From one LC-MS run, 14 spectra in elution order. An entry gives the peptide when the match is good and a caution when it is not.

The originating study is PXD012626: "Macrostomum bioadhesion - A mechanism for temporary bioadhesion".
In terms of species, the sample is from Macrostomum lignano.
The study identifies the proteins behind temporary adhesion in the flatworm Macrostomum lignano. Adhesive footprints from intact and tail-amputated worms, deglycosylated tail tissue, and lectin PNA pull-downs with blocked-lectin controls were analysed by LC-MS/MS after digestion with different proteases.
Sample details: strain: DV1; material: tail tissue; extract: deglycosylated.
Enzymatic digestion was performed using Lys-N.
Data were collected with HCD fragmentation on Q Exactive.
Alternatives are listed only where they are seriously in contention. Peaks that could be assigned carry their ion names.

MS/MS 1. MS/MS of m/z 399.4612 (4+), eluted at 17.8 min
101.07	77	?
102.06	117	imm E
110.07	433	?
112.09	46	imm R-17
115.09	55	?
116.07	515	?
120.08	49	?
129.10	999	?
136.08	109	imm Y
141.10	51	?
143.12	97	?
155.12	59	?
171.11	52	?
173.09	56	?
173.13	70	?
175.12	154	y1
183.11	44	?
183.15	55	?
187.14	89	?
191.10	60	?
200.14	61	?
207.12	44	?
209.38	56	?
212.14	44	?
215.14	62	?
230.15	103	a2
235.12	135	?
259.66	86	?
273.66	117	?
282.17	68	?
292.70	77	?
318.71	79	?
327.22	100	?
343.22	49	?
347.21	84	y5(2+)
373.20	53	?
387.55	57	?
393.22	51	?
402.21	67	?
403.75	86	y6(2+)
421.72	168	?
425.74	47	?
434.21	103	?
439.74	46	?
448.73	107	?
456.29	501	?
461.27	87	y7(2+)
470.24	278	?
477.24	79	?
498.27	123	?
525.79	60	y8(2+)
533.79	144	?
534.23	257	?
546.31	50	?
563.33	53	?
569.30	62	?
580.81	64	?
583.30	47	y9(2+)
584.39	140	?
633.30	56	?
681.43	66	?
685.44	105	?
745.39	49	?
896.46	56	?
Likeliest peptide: KEATDEDIKRAYR
Posterior probability: 90%
Matched intensity: 12%
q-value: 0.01

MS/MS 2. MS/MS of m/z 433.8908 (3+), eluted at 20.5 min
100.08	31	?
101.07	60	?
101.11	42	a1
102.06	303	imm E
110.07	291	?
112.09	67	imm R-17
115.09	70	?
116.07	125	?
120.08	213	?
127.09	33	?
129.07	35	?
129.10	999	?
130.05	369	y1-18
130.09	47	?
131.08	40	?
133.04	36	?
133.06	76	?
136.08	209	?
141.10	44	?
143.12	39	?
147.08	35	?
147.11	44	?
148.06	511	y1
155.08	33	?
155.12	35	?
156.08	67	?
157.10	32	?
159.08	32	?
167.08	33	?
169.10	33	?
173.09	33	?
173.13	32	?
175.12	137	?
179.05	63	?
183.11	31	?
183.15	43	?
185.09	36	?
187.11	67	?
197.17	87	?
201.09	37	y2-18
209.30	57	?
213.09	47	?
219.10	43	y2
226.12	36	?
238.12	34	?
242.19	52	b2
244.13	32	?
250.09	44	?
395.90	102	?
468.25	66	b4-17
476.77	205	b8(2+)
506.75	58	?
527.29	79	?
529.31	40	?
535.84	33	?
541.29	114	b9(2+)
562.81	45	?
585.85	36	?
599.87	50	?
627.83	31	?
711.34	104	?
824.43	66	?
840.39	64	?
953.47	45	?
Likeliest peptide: KLENVRPDEAE
Posterior probability: 90%
Matched intensity: 30%
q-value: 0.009

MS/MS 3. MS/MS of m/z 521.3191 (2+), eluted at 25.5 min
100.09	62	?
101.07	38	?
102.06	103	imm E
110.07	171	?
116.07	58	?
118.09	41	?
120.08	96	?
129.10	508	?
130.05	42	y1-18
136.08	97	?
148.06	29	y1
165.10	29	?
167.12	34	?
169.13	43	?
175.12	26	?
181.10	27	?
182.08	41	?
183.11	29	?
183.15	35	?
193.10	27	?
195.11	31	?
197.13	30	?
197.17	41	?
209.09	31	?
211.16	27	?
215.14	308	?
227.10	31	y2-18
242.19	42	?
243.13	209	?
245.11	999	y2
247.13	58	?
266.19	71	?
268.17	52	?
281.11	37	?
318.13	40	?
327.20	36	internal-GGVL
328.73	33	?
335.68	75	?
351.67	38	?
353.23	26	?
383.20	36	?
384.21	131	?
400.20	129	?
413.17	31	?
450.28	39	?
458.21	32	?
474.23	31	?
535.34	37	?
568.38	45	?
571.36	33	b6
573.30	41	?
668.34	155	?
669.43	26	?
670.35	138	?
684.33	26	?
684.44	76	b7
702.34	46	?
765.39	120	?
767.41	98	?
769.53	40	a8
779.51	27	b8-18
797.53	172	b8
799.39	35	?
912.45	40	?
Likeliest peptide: KTKGGVLLPE
Posterior probability: 90%
Matched intensity: 30%
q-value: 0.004

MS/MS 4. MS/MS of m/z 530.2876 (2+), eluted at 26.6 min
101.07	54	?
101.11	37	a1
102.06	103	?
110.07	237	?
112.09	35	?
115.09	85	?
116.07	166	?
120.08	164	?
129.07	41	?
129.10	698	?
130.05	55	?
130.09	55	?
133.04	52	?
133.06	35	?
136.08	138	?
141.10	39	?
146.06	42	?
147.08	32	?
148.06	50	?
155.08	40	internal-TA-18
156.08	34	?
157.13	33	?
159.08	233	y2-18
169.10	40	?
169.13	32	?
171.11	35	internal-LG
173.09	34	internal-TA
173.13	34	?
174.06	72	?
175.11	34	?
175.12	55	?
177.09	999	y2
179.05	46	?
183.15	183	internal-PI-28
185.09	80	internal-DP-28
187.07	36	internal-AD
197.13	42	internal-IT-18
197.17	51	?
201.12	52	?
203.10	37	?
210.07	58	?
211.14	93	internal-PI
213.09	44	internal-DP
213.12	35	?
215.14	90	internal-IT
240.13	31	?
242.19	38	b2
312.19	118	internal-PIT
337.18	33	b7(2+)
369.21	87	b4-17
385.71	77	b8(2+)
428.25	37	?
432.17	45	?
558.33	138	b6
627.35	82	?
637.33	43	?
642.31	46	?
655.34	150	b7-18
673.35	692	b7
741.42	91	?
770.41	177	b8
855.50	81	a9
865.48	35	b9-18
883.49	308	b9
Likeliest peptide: KLGSTADPITG
Posterior probability: 95%
Matched intensity: 56%
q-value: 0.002
Species: Macrostomum lignano

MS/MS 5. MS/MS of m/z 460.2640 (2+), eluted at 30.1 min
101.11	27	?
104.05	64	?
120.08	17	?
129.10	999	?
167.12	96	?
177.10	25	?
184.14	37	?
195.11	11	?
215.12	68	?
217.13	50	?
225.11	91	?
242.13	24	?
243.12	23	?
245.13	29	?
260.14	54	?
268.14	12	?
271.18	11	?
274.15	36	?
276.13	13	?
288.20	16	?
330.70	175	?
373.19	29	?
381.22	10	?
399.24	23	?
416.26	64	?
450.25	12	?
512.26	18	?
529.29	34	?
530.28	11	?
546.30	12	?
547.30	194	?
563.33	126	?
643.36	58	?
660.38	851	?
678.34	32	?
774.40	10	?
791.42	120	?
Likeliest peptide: unassigned

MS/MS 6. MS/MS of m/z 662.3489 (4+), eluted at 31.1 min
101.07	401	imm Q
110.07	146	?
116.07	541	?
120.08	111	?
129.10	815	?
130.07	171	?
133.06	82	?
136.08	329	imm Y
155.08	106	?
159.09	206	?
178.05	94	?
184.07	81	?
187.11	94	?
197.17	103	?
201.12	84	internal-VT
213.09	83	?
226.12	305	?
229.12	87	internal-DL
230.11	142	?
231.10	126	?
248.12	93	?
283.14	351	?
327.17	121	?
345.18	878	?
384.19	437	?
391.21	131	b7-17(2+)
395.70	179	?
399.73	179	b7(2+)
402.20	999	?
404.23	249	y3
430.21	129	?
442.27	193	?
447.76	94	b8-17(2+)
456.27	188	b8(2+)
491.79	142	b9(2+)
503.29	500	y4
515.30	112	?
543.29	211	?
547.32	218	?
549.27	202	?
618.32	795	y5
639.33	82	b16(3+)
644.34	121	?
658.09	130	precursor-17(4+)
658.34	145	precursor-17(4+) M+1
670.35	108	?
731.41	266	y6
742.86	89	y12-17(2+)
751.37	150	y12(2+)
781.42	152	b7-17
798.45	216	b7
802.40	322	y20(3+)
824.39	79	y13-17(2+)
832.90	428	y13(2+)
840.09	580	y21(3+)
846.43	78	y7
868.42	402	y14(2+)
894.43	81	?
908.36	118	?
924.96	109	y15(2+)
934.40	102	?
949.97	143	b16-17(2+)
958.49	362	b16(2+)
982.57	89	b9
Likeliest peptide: KLAREAELAYQREQNDLDVTRQ
Posterior probability: 99%
Matched intensity: 47%
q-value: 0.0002
Species: Macrostomum lignano

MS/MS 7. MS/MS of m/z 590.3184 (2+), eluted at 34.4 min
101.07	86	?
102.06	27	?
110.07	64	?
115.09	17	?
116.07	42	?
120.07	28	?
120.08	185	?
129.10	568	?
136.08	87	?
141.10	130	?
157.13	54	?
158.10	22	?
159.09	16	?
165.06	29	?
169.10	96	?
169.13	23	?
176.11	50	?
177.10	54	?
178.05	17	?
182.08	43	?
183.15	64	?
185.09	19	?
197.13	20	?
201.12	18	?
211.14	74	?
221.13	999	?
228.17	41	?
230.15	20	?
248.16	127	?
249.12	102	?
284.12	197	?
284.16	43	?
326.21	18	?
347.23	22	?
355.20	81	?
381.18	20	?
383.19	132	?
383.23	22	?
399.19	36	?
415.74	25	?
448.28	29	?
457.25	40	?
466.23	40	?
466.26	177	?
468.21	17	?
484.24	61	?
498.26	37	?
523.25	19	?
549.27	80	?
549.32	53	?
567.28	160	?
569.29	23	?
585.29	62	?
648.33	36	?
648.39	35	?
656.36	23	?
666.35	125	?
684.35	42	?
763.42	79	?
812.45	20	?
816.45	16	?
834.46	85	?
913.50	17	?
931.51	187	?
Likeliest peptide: no confident match

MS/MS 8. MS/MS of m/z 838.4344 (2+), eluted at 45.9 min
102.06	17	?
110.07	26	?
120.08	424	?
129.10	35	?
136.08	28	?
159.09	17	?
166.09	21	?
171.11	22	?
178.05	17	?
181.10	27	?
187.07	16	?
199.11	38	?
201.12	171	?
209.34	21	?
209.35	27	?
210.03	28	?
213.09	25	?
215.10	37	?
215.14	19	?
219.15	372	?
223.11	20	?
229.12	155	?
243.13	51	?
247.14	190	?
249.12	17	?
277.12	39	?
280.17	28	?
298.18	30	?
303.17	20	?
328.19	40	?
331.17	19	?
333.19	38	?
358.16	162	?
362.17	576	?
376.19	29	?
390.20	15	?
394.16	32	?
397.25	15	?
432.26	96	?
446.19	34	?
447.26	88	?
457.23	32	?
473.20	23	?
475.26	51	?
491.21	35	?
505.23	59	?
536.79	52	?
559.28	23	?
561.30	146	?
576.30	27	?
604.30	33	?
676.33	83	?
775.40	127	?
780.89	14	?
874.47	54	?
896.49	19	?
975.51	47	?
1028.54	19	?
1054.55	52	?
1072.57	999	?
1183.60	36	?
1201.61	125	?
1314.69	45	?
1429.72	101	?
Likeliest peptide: unidentified

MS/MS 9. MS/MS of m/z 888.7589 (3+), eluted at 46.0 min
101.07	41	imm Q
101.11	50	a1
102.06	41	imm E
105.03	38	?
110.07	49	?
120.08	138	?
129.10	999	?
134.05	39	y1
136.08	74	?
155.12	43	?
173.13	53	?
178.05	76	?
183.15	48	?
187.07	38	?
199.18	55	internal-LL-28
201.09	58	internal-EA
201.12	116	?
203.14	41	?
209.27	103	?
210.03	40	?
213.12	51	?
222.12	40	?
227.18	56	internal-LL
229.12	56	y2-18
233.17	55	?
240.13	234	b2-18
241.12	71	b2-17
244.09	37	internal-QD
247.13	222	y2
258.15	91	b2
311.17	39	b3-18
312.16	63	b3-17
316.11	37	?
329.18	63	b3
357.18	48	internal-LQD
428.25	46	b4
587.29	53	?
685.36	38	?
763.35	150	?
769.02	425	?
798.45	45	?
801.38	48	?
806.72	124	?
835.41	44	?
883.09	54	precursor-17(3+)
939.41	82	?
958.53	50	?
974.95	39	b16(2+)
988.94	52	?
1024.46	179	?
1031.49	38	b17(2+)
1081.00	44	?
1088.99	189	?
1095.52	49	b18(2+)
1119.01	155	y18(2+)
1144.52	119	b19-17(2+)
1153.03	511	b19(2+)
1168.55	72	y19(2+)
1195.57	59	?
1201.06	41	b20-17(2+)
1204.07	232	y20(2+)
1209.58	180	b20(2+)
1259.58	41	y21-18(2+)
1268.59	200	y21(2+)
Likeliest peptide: KEAVSQTEEERRMNMELQDLLD
Posterior probability: 90%
Matched intensity: 46%
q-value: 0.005
Species: Macrostomum lignano

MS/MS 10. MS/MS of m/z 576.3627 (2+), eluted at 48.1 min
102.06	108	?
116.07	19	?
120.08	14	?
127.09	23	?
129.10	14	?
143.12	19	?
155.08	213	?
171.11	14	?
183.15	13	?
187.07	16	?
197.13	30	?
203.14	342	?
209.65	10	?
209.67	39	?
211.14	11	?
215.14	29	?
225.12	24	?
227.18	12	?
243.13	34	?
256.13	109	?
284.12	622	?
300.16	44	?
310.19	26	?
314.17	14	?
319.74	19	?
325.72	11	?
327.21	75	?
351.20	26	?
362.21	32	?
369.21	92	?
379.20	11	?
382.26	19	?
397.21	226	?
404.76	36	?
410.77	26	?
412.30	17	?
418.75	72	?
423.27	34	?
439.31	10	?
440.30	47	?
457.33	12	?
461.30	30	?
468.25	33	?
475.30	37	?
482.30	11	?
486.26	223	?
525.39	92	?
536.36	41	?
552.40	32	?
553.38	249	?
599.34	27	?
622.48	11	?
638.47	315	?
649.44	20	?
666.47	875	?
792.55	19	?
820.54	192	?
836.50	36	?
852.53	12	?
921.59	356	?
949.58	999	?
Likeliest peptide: unassigned

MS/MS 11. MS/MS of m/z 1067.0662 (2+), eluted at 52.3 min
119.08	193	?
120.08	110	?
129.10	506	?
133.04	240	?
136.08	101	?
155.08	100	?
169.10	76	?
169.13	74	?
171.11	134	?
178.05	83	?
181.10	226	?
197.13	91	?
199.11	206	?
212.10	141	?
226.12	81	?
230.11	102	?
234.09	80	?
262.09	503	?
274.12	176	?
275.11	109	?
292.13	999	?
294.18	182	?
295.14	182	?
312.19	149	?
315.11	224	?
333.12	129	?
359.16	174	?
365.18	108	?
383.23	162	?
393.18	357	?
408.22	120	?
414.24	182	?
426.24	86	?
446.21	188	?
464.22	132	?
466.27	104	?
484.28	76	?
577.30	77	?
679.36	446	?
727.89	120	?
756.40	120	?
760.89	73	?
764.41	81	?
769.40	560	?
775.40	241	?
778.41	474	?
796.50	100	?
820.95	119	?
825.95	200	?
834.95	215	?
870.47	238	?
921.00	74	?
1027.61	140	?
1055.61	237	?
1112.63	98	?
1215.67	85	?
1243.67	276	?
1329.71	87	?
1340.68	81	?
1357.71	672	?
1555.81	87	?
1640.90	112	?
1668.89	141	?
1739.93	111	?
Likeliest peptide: not identified

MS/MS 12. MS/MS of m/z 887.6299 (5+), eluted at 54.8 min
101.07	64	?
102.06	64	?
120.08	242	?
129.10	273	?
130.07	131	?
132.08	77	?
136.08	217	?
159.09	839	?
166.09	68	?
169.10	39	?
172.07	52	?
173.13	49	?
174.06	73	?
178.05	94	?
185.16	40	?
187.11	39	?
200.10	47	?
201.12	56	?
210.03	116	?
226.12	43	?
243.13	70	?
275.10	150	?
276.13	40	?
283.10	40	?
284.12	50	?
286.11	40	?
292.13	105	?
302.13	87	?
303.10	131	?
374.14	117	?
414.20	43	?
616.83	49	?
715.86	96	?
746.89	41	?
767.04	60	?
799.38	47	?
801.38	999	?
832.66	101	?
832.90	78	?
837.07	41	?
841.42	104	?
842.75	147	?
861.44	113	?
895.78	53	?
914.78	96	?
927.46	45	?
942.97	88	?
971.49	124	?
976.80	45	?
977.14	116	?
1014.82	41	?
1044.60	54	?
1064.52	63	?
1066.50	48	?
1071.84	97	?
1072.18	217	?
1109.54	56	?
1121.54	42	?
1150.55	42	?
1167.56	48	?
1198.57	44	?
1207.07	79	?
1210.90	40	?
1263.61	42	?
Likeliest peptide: unidentified

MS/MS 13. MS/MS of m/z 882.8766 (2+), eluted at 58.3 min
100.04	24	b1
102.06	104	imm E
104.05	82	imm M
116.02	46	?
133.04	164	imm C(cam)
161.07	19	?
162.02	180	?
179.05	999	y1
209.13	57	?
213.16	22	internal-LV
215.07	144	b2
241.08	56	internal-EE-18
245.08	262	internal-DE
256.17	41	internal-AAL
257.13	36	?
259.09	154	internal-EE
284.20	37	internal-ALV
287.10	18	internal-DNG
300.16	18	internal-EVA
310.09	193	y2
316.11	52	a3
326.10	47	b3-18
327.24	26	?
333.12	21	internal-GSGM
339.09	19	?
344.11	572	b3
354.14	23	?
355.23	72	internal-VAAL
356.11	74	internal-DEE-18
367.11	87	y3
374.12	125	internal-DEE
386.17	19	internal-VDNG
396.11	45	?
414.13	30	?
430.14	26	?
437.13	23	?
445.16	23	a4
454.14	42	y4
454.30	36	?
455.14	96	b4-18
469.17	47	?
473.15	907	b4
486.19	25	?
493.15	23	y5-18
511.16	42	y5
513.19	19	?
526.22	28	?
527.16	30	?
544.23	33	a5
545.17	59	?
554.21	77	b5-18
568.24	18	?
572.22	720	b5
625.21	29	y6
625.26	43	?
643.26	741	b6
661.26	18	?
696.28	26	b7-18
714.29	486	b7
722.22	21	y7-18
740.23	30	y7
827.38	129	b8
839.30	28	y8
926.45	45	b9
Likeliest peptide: (+42.01)-GDEEVAALVVDNGSGMC(+57.02)
Posterior probability: 99%
Matched intensity: 89%
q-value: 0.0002

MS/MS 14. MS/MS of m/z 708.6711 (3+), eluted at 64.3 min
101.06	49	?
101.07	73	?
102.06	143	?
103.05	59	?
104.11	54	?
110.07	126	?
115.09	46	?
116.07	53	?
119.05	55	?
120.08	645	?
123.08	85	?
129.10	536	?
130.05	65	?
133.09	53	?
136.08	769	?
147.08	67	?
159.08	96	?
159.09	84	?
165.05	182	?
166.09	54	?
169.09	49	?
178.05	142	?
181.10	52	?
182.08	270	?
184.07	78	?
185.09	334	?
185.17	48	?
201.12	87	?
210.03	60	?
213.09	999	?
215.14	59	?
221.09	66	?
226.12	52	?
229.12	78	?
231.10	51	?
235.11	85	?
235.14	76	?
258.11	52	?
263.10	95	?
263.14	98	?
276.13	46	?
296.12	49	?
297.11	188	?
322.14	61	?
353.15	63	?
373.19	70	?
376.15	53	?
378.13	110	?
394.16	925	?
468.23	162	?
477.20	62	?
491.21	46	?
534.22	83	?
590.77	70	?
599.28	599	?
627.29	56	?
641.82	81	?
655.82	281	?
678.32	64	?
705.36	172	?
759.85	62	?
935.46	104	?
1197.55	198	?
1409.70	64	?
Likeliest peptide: no confident match